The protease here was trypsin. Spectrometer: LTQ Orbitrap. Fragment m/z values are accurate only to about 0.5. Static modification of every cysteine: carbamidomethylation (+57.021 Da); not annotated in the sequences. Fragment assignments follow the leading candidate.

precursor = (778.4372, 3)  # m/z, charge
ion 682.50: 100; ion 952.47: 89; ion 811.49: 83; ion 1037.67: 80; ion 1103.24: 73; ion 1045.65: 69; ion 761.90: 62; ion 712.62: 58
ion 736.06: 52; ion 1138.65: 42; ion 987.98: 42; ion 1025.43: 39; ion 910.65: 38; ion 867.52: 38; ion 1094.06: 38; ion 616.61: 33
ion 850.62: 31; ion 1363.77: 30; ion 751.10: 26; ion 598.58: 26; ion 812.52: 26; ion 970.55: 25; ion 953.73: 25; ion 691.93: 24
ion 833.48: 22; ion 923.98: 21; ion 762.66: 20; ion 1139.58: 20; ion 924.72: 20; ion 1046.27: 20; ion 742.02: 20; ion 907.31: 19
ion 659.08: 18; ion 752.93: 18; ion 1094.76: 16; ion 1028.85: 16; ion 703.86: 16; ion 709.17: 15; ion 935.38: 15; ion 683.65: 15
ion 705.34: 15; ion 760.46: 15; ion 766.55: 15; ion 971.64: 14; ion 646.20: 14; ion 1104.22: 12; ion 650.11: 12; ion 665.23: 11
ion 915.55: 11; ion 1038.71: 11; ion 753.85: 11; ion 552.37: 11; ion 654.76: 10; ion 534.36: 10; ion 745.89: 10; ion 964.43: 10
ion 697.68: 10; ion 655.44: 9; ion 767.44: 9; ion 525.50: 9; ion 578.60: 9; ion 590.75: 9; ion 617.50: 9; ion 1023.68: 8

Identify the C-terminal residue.
K = lysine.

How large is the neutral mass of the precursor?
Computed: 2332.290 Da. Method: (m/z − 1.00728) × 3.

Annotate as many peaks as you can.
y7 at 811.49 | y8 at 910.65 | y9 at 1025.43 | y10 at 1138.65 | y12 at 1363.77 | y12 2+ at 682.50 | y13 2+ at 751.10 | y15 2+ at 850.62 | y16 2+ at 907.31 | y18 2+ at 1045.65 | y19 2+ at 1103.24 | y19 3+ at 736.06 | b6 at 705.34 | b7 at 833.48 | b8 at 970.55 | b9 2+ at 534.36 | b10 2+ at 598.58 | b11 2+ at 654.76 | b12 2+ at 712.62 | b13 2+ at 761.90 | b15 2+ at 867.52 | b16 2+ at 923.98 | b16 3+ at 616.61 | b17 2+ at 987.98 | b18 2+ at 1037.67 | b19 2+ at 1094.06 | b8-H2O at 952.47 | b13-H2O 2+ at 752.93 | y7 M+1 at 812.52 | b8 M+1 at 971.64 | y10 M+1 at 1139.58

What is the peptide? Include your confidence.
KDYNLAKHPQIDVPNLQVIK
P(correct): 99%

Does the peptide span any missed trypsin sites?
Yes; the enzyme missed 2, after K1 and K7.

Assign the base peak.
The identity of the m/z 682.50 peak is y12 2+: the last 12 residues (PQIDVPNLQVIK), charge 2+.